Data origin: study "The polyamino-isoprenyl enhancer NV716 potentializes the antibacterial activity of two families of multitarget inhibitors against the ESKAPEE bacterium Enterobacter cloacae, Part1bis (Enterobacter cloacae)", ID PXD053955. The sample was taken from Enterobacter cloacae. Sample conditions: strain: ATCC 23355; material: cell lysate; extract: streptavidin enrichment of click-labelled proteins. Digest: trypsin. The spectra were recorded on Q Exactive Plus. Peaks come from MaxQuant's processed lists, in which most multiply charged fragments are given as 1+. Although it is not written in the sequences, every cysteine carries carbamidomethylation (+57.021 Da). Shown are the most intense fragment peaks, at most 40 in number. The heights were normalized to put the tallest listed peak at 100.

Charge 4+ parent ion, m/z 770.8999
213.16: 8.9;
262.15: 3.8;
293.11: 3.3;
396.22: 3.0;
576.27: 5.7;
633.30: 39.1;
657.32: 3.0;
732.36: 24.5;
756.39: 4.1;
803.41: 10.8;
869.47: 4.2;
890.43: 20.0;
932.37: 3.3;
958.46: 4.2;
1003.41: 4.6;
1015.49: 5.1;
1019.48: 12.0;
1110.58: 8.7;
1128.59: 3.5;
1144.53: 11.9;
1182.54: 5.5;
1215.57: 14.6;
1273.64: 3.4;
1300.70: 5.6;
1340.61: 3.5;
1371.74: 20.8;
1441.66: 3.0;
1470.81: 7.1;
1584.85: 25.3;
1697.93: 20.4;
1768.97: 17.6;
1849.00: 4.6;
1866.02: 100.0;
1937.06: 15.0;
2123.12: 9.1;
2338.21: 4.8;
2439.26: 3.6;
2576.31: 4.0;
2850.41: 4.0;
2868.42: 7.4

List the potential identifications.
LVYEHTSQGEAPALNVAALTEDQQALRR - secure, 99%

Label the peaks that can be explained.
* 1300.70 = y11
* 1371.74 = y12
* 1470.81 = y13
* 1584.85 = y14
* 1697.93 = y15
* 1768.97 = y16
* 1866.02 = y17
* 1937.06 = y18
* 2123.12 = y20
* 2338.21 = y22
* 2439.26 = y23
* 2576.31 = y24
* 2868.42 = y26
* 213.16 = b2
* 958.46 = b8
* 1015.49 = b9
* 1144.53 = b10
* 1215.57 = b11
* 1849.00 = y17-17
* 2850.41 = y26-18
* 293.11 = int. YE
* 396.22 = int. PALN

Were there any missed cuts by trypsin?
Cleavage was missed after R27, for a total of 1.

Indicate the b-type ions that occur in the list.
b2, b8, b9, b10 and b11.

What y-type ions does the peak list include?
y11, y12, y13, y14, y15, y16, y17, y18, y20, y22, y23, y24 and y26.

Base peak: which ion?
m/z 1866.02 is due to y17, that is, the last 17 residues (PALNVAALTEDQQALRR), charge 1+.